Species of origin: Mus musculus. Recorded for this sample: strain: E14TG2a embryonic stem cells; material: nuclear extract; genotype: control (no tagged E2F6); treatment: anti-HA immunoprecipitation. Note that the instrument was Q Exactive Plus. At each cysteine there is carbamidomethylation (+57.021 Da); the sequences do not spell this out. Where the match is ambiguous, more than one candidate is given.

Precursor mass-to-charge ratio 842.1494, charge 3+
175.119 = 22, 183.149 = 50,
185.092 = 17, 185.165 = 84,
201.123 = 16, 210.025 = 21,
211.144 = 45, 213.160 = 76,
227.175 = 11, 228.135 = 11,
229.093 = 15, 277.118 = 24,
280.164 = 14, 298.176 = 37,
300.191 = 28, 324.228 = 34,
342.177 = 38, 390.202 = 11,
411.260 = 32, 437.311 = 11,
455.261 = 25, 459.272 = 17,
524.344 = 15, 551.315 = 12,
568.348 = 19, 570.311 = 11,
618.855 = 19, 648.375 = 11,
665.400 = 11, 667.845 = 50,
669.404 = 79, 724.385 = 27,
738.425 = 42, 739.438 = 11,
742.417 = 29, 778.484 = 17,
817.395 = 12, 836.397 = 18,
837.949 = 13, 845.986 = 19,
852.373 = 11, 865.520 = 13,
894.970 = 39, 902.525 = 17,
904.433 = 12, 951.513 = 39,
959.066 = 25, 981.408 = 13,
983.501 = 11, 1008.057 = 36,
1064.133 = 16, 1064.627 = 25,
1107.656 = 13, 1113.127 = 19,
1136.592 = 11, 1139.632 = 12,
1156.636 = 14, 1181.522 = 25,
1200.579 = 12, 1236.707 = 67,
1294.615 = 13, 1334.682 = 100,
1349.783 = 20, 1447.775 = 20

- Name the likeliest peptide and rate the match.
  VLSPILLNNILPTTAKS[+79.9663]PLGNIR (99%)

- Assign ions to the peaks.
  175.119 is y1, 183.149 is PI-28 internal, 185.092 is SP internal, 185.165 is a2, 201.123 is LS internal, 211.144 is PI internal, 213.160 is b2, 227.175 is IL internal, 228.135 is LN internal, 229.093 is NN internal, 280.164 is LSP-18 internal, 298.176 is LSP internal, 300.191 is b3, 324.228 is PIL internal, 342.177 is LNN internal, 411.260 is LSPI internal, 437.311 is PILL internal, 455.261 is LLNN internal, 459.272 is y4, 618.855 is y12-98^2+, 665.400 is PILLNN internal, 667.845 is y12^2+, 669.404 is y6, 724.385 is y13^2+, 738.425 is y7-98, 739.438 is y7-98 iso1, 742.417 is y20^3+, 836.397 is y7, 837.949 is y15^2+, 845.986 is y16-98^2+, 894.970 is y16^2+, 902.525 is y17-98^2+, 951.513 is y17^2+, 959.066 is y18-98^2+, 1008.057 is y18^2+, 1064.133 is y20-98^2+, 1064.627 is y20-98^2+ iso1, 1107.656 is y21-98^2+, 1113.127 is y20^2+, 1136.592 is y10, 1156.636 is y21^2+, 1236.707 is y12-98, 1334.682 is y12, 1349.783 is y13-98, 1447.775 is y13